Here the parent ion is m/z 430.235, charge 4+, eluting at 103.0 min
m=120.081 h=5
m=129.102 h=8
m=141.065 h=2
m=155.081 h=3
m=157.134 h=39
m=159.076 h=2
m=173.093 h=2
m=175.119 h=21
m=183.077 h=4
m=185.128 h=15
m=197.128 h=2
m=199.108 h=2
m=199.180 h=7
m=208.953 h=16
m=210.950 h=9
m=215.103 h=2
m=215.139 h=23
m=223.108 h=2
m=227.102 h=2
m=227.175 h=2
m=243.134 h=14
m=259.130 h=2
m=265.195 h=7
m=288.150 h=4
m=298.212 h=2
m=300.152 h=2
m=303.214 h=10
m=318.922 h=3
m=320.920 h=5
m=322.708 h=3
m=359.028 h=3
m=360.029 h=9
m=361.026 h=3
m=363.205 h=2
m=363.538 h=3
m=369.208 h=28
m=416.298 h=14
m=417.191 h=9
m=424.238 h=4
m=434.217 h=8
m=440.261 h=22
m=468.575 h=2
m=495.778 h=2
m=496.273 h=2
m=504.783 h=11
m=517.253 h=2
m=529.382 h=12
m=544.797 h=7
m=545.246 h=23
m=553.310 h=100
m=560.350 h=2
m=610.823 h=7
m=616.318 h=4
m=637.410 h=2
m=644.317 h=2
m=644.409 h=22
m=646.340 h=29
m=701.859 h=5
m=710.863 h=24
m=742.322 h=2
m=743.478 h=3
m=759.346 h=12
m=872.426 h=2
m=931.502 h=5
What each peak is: 175.119 = y1, 303.214 = y2, 416.298 = y3, 560.350 = y5, 440.261 = y7^2, 504.783 = y8^2, 553.310 = y9^2, 369.208 = y9^3, 610.823 = y10^2, 646.340 = y11^2, 710.863 = y12^2, 185.128 = b2, 298.212 = b3, 495.778 = y8-H2O^2, 496.273 = y8-NH3^2, 544.797 = y9-NH3^2, 701.859 = y12-H2O^2, 157.134 = a2, 199.108 = internal-PE-CO, 199.180 = internal-LL-CO, 215.139 = internal-LE-CO, 227.102 = internal-PE, 227.175 = internal-LL, 243.134 = internal-LE
Likeliest peptide: ALLEADPEYRGSLKR
Confidence: near certain, 99%
Calculated monoisotopic mass: 1716.9159 Da
Bonds covered: 11 of 14
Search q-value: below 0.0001
Source protein: Small ribosomal subunit protein uS9 (rpsI, P66645)
Protein positions: 86-100
Measured neutral mass: 1716.911 Da
Residues whose order the peaks leave open: A1-L2, Y9-R10, G11-S12

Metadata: Source organism: Staphylococcus aureus. Experimental condition: material: cytoplasmic proteins; method: label-free nanoLC-MS/MS. Digestion: trypsin.